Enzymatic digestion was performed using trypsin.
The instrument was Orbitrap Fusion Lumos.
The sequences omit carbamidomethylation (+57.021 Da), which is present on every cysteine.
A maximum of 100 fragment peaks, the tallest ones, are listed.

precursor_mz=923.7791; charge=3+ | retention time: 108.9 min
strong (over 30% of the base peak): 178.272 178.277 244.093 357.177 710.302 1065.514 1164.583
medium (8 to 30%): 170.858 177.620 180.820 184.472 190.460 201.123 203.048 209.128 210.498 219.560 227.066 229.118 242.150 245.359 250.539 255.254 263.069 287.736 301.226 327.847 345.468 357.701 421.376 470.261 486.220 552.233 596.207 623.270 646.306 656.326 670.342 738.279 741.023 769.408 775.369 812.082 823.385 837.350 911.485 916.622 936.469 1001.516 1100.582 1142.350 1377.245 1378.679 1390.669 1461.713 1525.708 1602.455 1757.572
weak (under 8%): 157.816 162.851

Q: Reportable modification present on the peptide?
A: Yes. Mods: oxidation on M13 and oxidation on M22.

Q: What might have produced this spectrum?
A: DQIIEAVSAMSVM[+15.9949]DVVELISAM[+15.9949]EEK
Chance of being right: 85%
Lower-ranked matches: DQIIEAVSAM[+15.9949]SVMDVVELISAM[+15.9949]EEK, probability 10%
The site of the modification is ambiguous.

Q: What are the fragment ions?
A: 227.066: b2-NH3+ | 244.093: b2+ | 357.177: b3+ | 470.261: b4+ | 552.233: y4+ | 623.270: y5+ | 646.306: y6-CH4SO+ | 670.342: b6+ | 710.302: y6+ | 769.408: b7+ | 823.385: y7+ | 936.469: y8+ | 1001.516: y9-CH4SO+ | 1065.514: y9+ | 1100.582: y10-CH4SO+ | 1164.583: y10+ | 1378.679: y12+ | 1461.713: y13-CH4SO+ | 1525.708: y13+

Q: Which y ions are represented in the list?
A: y4, y5, y6, y7, y8, y9, y10, y12 and y13.

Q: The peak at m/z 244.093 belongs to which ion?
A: The ion b2+ accounts for m/z 244.093: the first 2 residues (DQ), charge 1+.

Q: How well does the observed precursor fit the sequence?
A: Taking 923.7796 as the calculated m/z, the error equals -0.5 ppm.

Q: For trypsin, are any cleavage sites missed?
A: Missed cleavages: none.